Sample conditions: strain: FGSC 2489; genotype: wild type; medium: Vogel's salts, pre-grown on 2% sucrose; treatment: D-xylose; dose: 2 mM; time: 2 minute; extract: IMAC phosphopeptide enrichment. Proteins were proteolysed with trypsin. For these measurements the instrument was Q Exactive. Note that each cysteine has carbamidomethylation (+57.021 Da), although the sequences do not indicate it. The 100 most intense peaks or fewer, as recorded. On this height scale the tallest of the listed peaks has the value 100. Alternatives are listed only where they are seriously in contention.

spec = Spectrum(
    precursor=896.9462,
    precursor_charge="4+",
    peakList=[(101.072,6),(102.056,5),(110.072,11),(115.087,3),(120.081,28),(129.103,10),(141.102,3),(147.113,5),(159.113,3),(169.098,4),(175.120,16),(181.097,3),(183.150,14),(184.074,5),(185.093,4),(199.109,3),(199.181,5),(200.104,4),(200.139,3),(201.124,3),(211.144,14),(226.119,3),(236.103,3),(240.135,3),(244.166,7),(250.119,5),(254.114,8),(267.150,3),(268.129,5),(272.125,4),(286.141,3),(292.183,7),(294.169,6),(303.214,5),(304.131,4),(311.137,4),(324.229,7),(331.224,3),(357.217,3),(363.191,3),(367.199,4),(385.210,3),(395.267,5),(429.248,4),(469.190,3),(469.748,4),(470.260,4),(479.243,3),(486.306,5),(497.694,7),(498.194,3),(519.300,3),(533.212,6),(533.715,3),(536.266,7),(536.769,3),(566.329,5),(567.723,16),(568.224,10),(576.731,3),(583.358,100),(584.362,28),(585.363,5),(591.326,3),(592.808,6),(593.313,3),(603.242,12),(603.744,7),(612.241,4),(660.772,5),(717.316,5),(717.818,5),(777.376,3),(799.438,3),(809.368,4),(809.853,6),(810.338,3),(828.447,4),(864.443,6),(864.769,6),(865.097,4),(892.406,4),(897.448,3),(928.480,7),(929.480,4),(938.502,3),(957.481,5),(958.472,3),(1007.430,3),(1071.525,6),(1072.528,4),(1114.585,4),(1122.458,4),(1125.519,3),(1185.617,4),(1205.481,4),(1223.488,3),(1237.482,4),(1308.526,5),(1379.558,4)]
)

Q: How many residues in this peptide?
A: The peptide has 34 residues.

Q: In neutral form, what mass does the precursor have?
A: M = (m/z − 1.00728) × 4 = 3583.756 Da.

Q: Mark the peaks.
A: 175.12 = y1 +R; 486.31 = y4 +PTL; 583.36 = y5 +P; 292.18 = y5++; 799.44 = y7 +TD; 928.48 = y8 +E; 1114.59 = y10 +SV; 1185.62 = y11 +A; 294.17 = b2 +RH; 469.19 = b7++; 497.69 = b8++ +G; 533.21 = b9++ +A; 576.73 = b10++ +S; 1223.49 = b11 +A; 612.24 = b11++; 660.77 = b12++ +P; 717.32 = b13++ +L; 809.37 = b15++ +LA; 566.33 = y5-NH3; 363.19 = b3-H3PO4; 567.72 = b10-H2O++; 1125.52 = b11-H3PO4; 1205.48 = b11-H2O; 603.24 = b11-H2O++; 892.41 = b17-H2O++; 141.10 = internal AP-CO; 169.10 = internal AP; 181.10 = internal PT-H2O; 183.15 = internal PL-CO; 185.09 = internal PS; 199.11 = internal PT; 201.12 = internal SL; 211.14 = internal PL; 254.11 = internal PSS-H2O; 268.13 = internal PTS-H2O; 272.13 = internal PSS; 286.14 = internal PTS; 324.23 = internal PLL; 385.21 = internal PSSL; 395.27 = internal APLL; 470.26 = internal PTSIA; 102.06 = E immonium; 110.07 = H immonium; 120.08 = F immonium; 498.19 = b8++ 13C; 533.72 = b9++ 13C; 568.22 = b10-H2O++ 13C; 584.36 = y5 13C; 585.36 = y5 13C2; 603.74 = b11-H2O++ 13C; 717.82 = b13++ 13C; 929.48 = y8 13C

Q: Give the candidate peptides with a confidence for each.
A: RHS[Phospho]FVDDGASAPLLAPSSLPTSIASVETDPPTLR
Match confidence: 98%
Alternative assignments: n/a

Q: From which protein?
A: MFS transporter (NCU03107, Q7SFY7), residues 251 to 284.

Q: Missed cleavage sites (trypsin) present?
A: Yes: after R1 (1 in all).